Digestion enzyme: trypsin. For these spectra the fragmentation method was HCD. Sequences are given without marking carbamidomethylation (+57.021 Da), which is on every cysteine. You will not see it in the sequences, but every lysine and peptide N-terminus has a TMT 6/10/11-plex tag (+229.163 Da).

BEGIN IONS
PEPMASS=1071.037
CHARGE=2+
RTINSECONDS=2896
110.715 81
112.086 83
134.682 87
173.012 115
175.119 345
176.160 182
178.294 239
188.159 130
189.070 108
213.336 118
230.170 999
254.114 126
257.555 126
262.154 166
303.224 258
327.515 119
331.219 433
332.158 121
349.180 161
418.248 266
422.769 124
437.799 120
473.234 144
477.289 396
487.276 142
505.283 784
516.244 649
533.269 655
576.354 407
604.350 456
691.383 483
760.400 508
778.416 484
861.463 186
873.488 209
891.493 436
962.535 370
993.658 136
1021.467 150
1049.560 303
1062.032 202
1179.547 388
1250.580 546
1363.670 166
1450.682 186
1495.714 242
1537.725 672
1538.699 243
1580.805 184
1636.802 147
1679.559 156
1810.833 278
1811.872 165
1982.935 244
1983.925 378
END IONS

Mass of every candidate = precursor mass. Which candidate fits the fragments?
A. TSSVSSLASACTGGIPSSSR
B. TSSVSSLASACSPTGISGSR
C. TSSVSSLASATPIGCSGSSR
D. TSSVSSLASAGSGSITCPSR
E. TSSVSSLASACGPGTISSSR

Answer: A
Matched b and y ions by option: 23 for A, 19 for B, 20 for C, 19 for D and 20 for E.

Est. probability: 99%
Fragment ions: 112.086 = Imm-R-NH3; 175.119 = y1; 230.170 = tag ion; 262.154 = y2; 303.224 = a1; 331.219 = b1; 332.158 = y3-NH3; 349.180 = y3; 418.248 = b2; 477.289 = a3; 487.276 = b3-H2O; 505.283 = b3; 516.244 = y5-NH3; 533.269 = y5; 576.354 = a4; 604.350 = b4; 691.383 = b5; 760.400 = y8; 778.416 = b6; 873.488 = b7-H2O; 891.493 = b7; 962.535 = b8; 1021.467 = y10; 1049.560 = b9; 1062.032 = precursor-H2O^2; 1179.547 = y12; 1250.580 = y13; 1363.670 = y14; 1450.682 = y15; 1495.714 = b14; 1537.725 = y16; 1636.802 = y17; 1810.833 = y19